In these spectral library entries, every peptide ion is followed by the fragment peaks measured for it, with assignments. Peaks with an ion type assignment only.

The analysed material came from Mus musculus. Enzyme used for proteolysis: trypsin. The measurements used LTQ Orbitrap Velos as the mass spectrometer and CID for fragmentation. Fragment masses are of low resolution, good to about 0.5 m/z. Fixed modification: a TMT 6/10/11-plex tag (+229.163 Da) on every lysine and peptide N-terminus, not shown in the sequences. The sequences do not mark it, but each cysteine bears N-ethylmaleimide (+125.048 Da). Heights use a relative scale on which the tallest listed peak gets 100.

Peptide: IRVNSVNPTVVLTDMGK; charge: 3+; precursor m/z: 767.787
376.29	5	y1
433.26	19	y2
506.84	5	b7^2
555.25	3	b8^2
564.31	20	y3
565.34	5	y3+i
605.93	19	b9^2
645.47	4	y10^2
646.57	20	b10-H2O^2
655.54	52	b10^2
679.34	21	y4
680.40	3	y4+i
705.00	100	b11^2
761.55	7	b12^2
780.34	33	y5
812.08	29	b13^2
860.65	9	b14-H2O^2
869.54	48	b14^2
893.47	28	y6
894.44	4	y6+i
898.55	3	b6
935.06	33	b15^2
963.58	10	b16^2
992.55	18	y7
993.50	5	y7+i
1012.52	6	b7
1013.53	3	b7+i
1309.69	5	b10
1408.85	3	b11
Conf.: confident

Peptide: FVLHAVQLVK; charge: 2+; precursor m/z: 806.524
349.22	11	a1
376.20	54	y1
448.38	13	a2
475.37	33	y2
476.28	66	b2
477.33	7	b2+i
561.44	9	a3
588.45	30	y3
589.40	79	b3
590.33	15	b3+i
698.48	21	y4-H2O or a4
716.46	46	y4
717.58	7	y4+i
726.45	62	b4
727.50	20	b4+i
769.49	7	a5
797.57	70	prec-H2O^2
815.52	54	y5
816.58	10	y5+i
886.53	79	y6
887.49	18	y6+i
896.53	55	b6
897.46	9	b6+i
1023.59	100	y7
1136.61	68	y8
1235.75	29	y9
1236.65	57	b9
1237.65	12	b9+i
Conf.: confident

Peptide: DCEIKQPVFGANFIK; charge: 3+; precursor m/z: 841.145
376.20	35	y1
489.41	18	y2
587.09	37	b5^2
636.47	25	y3
699.44	22	b7^2
702.37	21	b3
749.18	100	b8^2
815.24	21	b4
821.36	19	y5
822.45	27	b9^2
851.06	20	b10^2
878.49	37	y6
879.54	16	y6+i
886.65	26	b11^2
911.02	18	y12^2
943.65	34	b12^2
1016.87	14	b13^2
1025.51	34	y7
1073.77	33	b14^2
1089.34	30	y14^2
1221.66	38	y9
1222.73	36	y9+i
1300.63	14	b6
Conf.: confident

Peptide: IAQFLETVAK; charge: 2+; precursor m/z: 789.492
343.30	12	b1
376.22	13	y1
447.22	100	y2
448.24	13	y2+i
542.32	37	b3
647.39	15	y4
689.32	15	b4
776.41	12	y5
780.35	10	prec-H2O^2
802.58	8	b5
889.48	19	y6
931.45	15	b6
1032.62	9	b7
1036.59	17	y7
1113.57	9	b8-H2O
1164.62	10	y8
1202.64	10	b9
1235.58	19	y9
Conf.: confident

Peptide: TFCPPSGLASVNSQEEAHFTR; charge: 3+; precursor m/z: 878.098
423.26	33	y3
560.27	50	y4
609.98	23	y10^2
631.30	36	y5
702.89	31	y12^2
706.35	81	b3
707.34	38	b3+i
760.31	32	y6
808.54	37	b13^2
866.76	52	y16^2
889.38	29	y7
937.00	22	b15^2
964.28	28	y18^2
1017.44	32	y8
1044.47	81	b7
1045.51	50	b7+i
1104.45	37	y9
1105.72	100	b18^2
1157.52	36	b8
1179.31	47	b19^2
1201.50	29	y10-NH3
1202.48	24	y10-NH3+i
1218.49	82	y10
1219.50	72	y10+i
1228.57	41	b9
1229.73	83	b20^2
1297.62	20	b10-H2O
1404.55	27	y12
1405.52	28	y12+i
1414.64	24	b11
1415.66	25	b11+i
Conf.: confident